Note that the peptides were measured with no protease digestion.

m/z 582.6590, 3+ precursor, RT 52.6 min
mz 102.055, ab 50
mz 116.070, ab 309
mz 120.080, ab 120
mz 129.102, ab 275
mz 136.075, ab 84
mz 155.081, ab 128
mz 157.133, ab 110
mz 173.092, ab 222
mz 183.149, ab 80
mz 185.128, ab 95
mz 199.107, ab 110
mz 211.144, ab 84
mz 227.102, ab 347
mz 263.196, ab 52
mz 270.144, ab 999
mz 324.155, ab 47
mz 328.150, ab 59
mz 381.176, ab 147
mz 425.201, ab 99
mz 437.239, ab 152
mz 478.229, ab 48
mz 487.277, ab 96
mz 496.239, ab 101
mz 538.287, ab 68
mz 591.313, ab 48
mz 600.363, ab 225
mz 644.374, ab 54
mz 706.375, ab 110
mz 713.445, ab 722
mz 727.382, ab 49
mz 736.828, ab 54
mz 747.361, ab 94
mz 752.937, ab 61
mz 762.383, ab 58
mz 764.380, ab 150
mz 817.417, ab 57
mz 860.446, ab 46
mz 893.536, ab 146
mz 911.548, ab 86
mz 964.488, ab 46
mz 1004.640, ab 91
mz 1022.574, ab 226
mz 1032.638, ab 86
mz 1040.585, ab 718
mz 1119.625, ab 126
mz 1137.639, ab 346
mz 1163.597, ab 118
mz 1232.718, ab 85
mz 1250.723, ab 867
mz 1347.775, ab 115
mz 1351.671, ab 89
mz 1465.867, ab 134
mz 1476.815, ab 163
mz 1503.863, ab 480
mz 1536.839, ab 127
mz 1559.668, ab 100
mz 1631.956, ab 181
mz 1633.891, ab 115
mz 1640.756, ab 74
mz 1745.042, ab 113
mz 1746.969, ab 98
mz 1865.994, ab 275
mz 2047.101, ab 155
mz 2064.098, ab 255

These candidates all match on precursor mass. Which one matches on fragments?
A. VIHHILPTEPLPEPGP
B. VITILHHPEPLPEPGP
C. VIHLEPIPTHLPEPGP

Choose A, VIHHILPTEPLPEPGP. Match counts for b and y ions: 14 for A, 11 for B and 8 for C.

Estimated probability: 0.99
Fragment annotation: 116.070 (y1), 173.092 (y2), 270.144 (y3), 496.239 (y5), 706.375 (y7), 487.277 (b4), 600.363 (b5), 713.445 (b6), 911.548 (b8), 1040.585 (b9), 1137.639 (b10), 1250.723 (b11), 1347.775 (b12), 1476.815 (b13), 155.081 (y2-H2O), 381.176 (y4-H2O), 478.229 (y5-H2O), 591.313 (y6-H2O), 893.536 (b8-H2O), 1022.574 (b9-H2O), 1119.625 (b10-H2O), 1232.718 (b11-H2O), 183.149 (int LP-CO), 199.107 (int PT), 211.144 (int LP), 227.102 (int EP), 324.155 (int PEP), 328.150 (int PTE), 425.201 (int PTEP), 437.239 (int EPLP), 538.287 (int PTEPL), 102.055 (imm(E))